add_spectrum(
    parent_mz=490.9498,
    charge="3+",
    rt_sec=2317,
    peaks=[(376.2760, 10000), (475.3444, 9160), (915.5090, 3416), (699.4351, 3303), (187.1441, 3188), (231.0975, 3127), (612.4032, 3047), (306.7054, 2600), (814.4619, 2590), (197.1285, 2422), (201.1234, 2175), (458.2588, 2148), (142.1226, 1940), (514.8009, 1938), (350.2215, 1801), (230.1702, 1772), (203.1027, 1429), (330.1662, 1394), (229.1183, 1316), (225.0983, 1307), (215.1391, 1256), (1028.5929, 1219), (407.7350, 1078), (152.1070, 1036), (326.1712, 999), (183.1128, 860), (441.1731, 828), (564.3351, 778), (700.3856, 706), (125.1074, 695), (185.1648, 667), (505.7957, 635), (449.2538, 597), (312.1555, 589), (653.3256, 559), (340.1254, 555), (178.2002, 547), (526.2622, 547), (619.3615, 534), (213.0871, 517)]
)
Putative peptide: LTEVLTDSHVK(+229.16)
Estimated probability: 99%
Modified residues: a TMT 6/10/11-plex tag on K11
Chemical formula: C62[13C]4H112N15[15N]O21
Calculated monoisotopic mass: 1469.8292 Da
Backbone bonds with an ion: 9 of 10
From protein: Stalled ribosome sensor GCN1 (Gcn1, E9PVA8)
Position in protein: 1543-1553
Interpreted peaks: 187.14 = a2; 197.13 = b2-H2O; 201.12 = int. EV-CO; 203.10 = int. TE-CO; 213.09 = int. TE-H2O; 215.14 = b2; 225.10 = int. SH; 229.12 = int. EV; 230.17 = whole tag; 231.10 = int. TE; 306.71 = y3²⁺; 312.16 = int. TEV-H2O; 326.17 = b3-H2O; 330.17 = int. TEV; 340.13 = int. DSH; 350.22 = y4²⁺; 376.28 = y1; 407.74 = y5²⁺; 441.17 = int. TDSH; 449.25 = y6-H2O²⁺; 458.26 = y6²⁺; 475.34 = y2; 505.80 = y7-H2O²⁺; 514.80 = y7²⁺; 564.34 = y8²⁺; 612.40 = y3; 699.44 = y4; 814.46 = y5; 915.51 = y6; 1028.59 = y7

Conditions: Sample organism: Mus musculus. Experimental condition: run type: fraction series; material: liver; genotype: Hlcs floxed; time: 24 h fasted; tmt mix: eGFP-injected control and iCre-injected Hlcs liver knockout; fraction: 16. The digesting enzyme was trypsin. Precursors were fragmented using HCD; instrument: Orbitrap Fusion Lumos.